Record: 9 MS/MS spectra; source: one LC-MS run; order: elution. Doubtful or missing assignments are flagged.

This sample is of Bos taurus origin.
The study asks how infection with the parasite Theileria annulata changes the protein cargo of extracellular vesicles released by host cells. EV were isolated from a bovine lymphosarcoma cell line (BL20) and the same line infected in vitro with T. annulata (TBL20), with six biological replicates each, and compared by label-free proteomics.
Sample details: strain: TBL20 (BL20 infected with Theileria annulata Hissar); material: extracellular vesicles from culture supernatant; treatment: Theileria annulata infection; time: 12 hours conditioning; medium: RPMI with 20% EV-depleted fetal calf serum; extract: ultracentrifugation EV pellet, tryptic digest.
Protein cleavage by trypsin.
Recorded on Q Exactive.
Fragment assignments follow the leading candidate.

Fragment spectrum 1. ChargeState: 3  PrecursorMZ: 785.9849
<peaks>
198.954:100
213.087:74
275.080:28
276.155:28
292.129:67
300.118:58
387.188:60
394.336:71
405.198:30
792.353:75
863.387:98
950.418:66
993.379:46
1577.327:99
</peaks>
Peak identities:
276.155 → y2 +EK
405.198 → y3 +E
792.353 → y6 +NC(+57.02)I
863.387 → y7 +A
950.418 → y8 +S
292.129 → b3 +AGY
993.379 → b9
387.188 → y3-H2O
213.087 → int(PD)
275.080 → int(C(+57.02)N)
300.118 → int(PDS)
Call: AGYQC(+57.02)NPDSPDSNSANC(+57.02)IEEK, very likely, 90%
Modified residues: carbamidomethylation on C5 and carbamidomethylation on C17
Theoretical neutral mass: 2354.9380 Da
From protein: Serglycin (SRGN, A0AAF6DMB7)
Organism: Bos taurus
Neutral mass: 2354.933 Da
Residues whose order the peaks leave open: A1-Y3, Q4-S9, P10-N13, N16-I18, E20-K21

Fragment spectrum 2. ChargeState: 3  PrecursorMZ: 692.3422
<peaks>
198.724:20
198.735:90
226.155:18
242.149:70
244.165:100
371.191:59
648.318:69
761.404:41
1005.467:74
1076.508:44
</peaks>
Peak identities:
244.165 → y2 +PK
648.318 → y6
761.404 → y7 +L
1005.467 → y9 +DE
1076.508 → y10 +A
242.149 → b2 +LQ
371.191 → b3 +E
226.155 → y2-H2O
Call: LQEISAQAGTADELTDSTPK, very likely, 90%
Modified residues: none
Theoretical neutral mass: 2074.0066 Da
From protein: Fatty acid synthase (FASN, Q71SP7)
Organism: Bos taurus
Neutral mass: 2074.005 Da
Residues whose order the peaks leave open: L1-Q2, I4-T10, D12-E13, T15-T18, P19-K20

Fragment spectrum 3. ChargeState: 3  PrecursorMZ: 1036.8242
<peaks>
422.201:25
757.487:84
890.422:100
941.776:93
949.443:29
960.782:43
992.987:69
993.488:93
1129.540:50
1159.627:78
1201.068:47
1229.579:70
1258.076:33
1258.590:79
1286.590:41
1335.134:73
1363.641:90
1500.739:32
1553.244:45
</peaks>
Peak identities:
757.487 → y7
1159.627 → y11
1500.739 → y14 +PED
992.987 → y18²⁺
1201.068 → y23²⁺
1229.579 → y24²⁺ +G
1258.076 → y25²⁺ +G
1286.590 → y26²⁺ +G
1335.134 → y27²⁺ +P
1363.641 → y28²⁺ +G
941.776 → y29³⁺ +P
960.782 → y30³⁺ +G
422.201 → b5-H2O
993.488 → y18²⁺ iso1
Call: EVGPGPGGGGSGTNPAC(+57.02)RPEDASEDTIGVLVR, very likely, 90%
Modified residues: carbamidomethylation on C17
Theoretical neutral mass: 3107.4578 Da
Neutral mass: 3107.451 Da
Residues whose order the peaks leave open: E1-V2, G10-N14, P15-R18, P19-D21, A22-D25, T26-R32

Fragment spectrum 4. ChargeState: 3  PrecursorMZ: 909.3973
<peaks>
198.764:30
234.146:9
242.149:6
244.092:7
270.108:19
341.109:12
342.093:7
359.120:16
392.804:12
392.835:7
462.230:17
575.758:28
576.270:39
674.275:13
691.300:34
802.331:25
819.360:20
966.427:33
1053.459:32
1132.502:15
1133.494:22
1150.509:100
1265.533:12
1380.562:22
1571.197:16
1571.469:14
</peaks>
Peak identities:
234.146 → y2 +SK
462.230 → y5 +GGN
576.270 → y6 +N
691.300 → y7 +D
819.360 → y8 +Q
966.427 → y9 +F
1053.459 → y10 +S
1150.509 → y11 +P
575.758 → y11²⁺
1265.533 → y12 +D
1380.562 → y13 +D
674.275 → y7-NH3
1132.502 → y11-H2O
1133.494 → y11-NH3
270.108 → b3-H2O
802.331 → b8-H2O
242.149 → int(LQ)
244.092 → int(EN)
359.120 → int(QDD)
Call: GTEFAENADVALQDDPSFQDNGGNSK, very likely, 90%
Modified residues: none
Theoretical neutral mass: 2725.1740 Da
Neutral mass: 2725.170 Da
Residues whose order the peaks leave open: G1-Q13, G22-N24, S25-K26

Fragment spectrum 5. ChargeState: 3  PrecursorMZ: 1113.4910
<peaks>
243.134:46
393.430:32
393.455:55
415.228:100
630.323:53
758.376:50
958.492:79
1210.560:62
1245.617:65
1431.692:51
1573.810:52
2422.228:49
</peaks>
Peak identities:
415.228 → y5
630.323 → y7 +SQ
758.376 → y8 +Q
958.492 → y10 +TV
1245.617 → y13 +MGV
1431.692 → y14 +W
243.134 → b2 +IE
Call: IEFDNDADPSSESKEDQWMGVTVQSQGPGGK, toss-up, 60%; or other, toss-up, 40%
Neutral mass: 3337.451 Da

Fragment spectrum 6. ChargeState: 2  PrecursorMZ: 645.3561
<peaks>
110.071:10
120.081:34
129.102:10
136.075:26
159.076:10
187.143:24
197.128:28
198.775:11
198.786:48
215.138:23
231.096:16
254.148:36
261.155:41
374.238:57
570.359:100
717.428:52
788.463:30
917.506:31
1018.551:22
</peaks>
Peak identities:
261.155 → y3 +GGK
374.238 → y4 +L
570.359 → y6 +PV
717.428 → y7 +F
788.463 → y8 +A
917.506 → y9 +E
1018.551 → y10 +T
159.076 → b2 +GT
129.102 → y1-H2O
254.148 → b3-H2O
187.143 → int(TL-CO)
197.128 → int(PV)
215.138 → int(TL)
231.096 → int(TE)
120.081 → immonium F
Call: GTLTEAFPVLGGK, near certain, 99%
Modified residues: none
Theoretical neutral mass: 1288.7027 Da
From protein: Tripeptidyl-peptidase 2 (TPP2, A5PK39)
Organism: Bos taurus
Neutral mass: 1288.698 Da
Residues whose order the peaks leave open: G1-T2, P8-V9, G11-K13

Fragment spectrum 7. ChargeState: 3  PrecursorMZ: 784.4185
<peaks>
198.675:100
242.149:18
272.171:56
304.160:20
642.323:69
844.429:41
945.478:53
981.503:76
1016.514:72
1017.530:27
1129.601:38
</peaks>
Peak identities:
272.171 → y2 +PR
844.429 → y7
945.478 → y8 +T
1016.514 → y9 +A
1129.601 → y10 +I
642.323 → b5
981.503 → b8 +PLE
242.149 → int(IQ)
Call: LHVEYPLEIQIATGC(+57.02)ELLPR, very likely, 90%
Modified residues: carbamidomethylation on C15
Theoretical neutral mass: 2350.2355 Da
Neutral mass: 2350.234 Da
Residues whose order the peaks leave open: L1-Y5, P6-E8, I9-Q10, G14-L18, P19-R20

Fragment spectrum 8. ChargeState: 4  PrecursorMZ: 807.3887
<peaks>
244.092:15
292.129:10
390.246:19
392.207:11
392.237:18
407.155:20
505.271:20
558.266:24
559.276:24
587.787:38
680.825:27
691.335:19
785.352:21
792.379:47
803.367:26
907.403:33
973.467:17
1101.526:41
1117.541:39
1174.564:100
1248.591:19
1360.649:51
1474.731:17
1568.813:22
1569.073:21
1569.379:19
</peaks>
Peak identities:
390.246 → y3 +SKR
505.271 → y4 +D
691.335 → y6 +AD
792.379 → y7 +T
907.403 → y8 +D
1117.541 → y10 +PL
559.276 → y10²⁺
1174.564 → y11 +G
587.787 → y11²⁺
1360.649 → y12 +W
680.825 → y12²⁺
558.266 → b5
803.367 → b8 +SGT
973.467 → b10 +LG
1101.526 → b11 +Q
1248.591 → b12 +F
785.352 → b8-H2O
244.092 → int(QD)
292.129 → int(YQ)
407.155 → int(YQD)
Call: FSSHVSGTLGQFYQDVLWGPLDTADDSKR, very likely, 90%
Modified residues: none
Theoretical neutral mass: 3225.5367 Da
From protein: Inter-alpha-trypsin inhibitor heavy chain H4 (ITIH4, Q3T052)
Organism: Bos taurus
Neutral mass: 3225.526 Da
Residues whose order the peaks leave open: F1-V5, S6-T8, L9-G10, Y13-L17, P20-L21, A24-D25, S27-R29

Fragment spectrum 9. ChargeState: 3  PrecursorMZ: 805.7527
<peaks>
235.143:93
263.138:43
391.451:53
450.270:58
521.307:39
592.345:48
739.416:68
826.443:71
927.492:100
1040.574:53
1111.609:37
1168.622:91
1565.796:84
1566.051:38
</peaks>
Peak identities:
450.270 → y4
521.307 → y5 +A
592.345 → y6 +A
739.416 → y7 +F
826.443 → y8 +S
927.492 → y9 +T
1040.574 → y10 +L
1111.609 → y11 +A
263.138 → b2 +VY
235.143 → a2
Call: VYNGAADAASTLLGALTSFAAGFVK, very likely, 90%
Modified residues: none
Theoretical neutral mass: 2414.2482 Da
From protein: Solute carrier family 19 member 1 (SLC19A1, F1N2M7)
Organism: Bos taurus
Neutral mass: 2414.236 Da
Residues whose order the peaks leave open: V1-Y2, N3-G14, G22-K25